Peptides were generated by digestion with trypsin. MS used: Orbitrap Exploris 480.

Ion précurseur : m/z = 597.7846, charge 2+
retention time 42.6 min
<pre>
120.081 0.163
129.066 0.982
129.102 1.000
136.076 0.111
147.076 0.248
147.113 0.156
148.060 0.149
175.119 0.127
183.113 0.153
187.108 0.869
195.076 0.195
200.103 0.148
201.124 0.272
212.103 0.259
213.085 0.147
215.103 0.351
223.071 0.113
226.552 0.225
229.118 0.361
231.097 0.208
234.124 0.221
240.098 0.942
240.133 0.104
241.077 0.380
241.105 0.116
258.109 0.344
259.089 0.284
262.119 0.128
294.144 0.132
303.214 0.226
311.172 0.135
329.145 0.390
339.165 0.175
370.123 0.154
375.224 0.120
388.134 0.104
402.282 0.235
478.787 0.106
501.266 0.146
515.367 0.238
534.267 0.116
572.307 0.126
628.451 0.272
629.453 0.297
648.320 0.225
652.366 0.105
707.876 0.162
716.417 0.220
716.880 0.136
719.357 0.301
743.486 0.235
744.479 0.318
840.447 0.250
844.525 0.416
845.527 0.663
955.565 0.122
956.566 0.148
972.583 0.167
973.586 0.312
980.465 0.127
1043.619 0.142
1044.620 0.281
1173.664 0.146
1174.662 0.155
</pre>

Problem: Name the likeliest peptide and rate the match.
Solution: DVNFASGEKVE [0.99]

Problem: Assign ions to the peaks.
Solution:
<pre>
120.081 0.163 immonium F
129.066 0.982 ?
129.102 1.000 ?
136.076 0.111 ?
147.076 0.248 ?
147.113 0.156 ?
148.060 0.149 y1
175.119 0.127 ?
183.113 0.153 ?
187.108 0.869 a2
195.076 0.195 ?
200.103 0.148 ?
201.124 0.272 ?
212.103 0.259 ?
213.085 0.147 ?
215.103 0.351 b2
223.071 0.113 ?
226.552 0.225 ?
229.118 0.361 y2-H2O
231.097 0.208 ?
234.124 0.221 ?
240.098 0.942 ?
240.133 0.104 ?
241.077 0.380 ?
241.105 0.116 ?
258.109 0.344 ?
259.089 0.284 ?
262.119 0.128 ?
294.144 0.132 ?
303.214 0.226 ?
311.172 0.135 ?
329.145 0.390 b3
339.165 0.175 ?
370.123 0.154 ?
375.224 0.120 y3
388.134 0.104 ?
402.282 0.235 ?
478.787 0.106 ?
501.266 0.146 ?
515.367 0.238 ?
534.267 0.116 ?
572.307 0.126 ?
628.451 0.272 ?
629.453 0.297 ?
648.320 0.225 y6
652.366 0.105 ?
707.876 0.162 ?
716.417 0.220 ?
716.880 0.136 ?
719.357 0.301 y7
743.486 0.235 ?
744.479 0.318 ?
840.447 0.250 ?
844.525 0.416 ?
845.527 0.663 ?
955.565 0.122 ?
956.566 0.148 ?
972.583 0.167 ?
973.586 0.312 ?
980.465 0.127 y9
1043.619 0.142 ?
1044.620 0.281 ?
1173.664 0.146 ?
1174.662 0.155 ?
</pre>

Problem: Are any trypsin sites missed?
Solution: Yes, 1; the enzyme did not cut after K9.

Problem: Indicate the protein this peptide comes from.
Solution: Elongation factor P (efp, H9UAD0), residues 51 to 61.